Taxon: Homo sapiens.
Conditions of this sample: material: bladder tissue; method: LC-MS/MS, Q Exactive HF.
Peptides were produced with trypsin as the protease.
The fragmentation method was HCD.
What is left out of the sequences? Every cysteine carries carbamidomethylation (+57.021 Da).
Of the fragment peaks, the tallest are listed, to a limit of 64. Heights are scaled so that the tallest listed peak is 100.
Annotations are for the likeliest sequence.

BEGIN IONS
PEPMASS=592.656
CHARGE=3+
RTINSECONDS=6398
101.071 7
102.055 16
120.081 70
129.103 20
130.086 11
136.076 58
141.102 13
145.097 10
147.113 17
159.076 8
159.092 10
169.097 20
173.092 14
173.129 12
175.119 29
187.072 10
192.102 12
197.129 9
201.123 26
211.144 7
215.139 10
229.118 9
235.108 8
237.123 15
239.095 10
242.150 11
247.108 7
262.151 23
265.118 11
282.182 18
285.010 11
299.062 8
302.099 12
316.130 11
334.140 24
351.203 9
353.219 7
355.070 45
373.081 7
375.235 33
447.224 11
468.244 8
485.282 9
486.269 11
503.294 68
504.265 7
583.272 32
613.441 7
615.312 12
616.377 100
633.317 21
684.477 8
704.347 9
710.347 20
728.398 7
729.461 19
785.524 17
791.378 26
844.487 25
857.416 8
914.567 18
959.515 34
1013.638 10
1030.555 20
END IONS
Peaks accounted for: y1+ at 175.119, y2+ at 262.151, y3+ at 375.235, y4+ at 503.294, y5+ at 616.377, y6+ at 729.461, y7+ at 844.487, y8+ at 959.515, y9+ at 1030.555, b2+ at 265.118, y4-H2O+ at 485.282, y4-NH3+ at 486.269, b2-H2O+ at 247.108, b3-H2O+ at 334.140, b4-H2O+ at 447.224, b6-H2O+ at 615.312, b7-H2O+ at 728.398, a2+ at 237.123, PA-CO internal at 141.102, AD-CO internal at 159.076, PA internal at 169.097, SL-CO internal at 173.129, AD internal at 187.072, SL internal at 201.123, LP internal at 211.144, DI internal at 229.118, LQ internal at 242.150, LPA internal at 282.182, ADD internal at 302.099, PALA internal at 353.219, PALAD internal at 468.244, PALADD internal at 583.272, imm(Q) at 101.071, imm(Y) at 136.076
Likeliest peptide: YTSLPALADDILQLSR
Match confidence: 99%
Modified residues: none
Backbone bonds with an ion: 10 of 15
Protein: Mitoguardin 2 (MIGA2, Q7L4E1)
Protein positions: 543-558
Species: Homo sapiens
Measured neutral mass: 1774.946 Da
Residues the ladder does not order: Y1-T2, S3-L7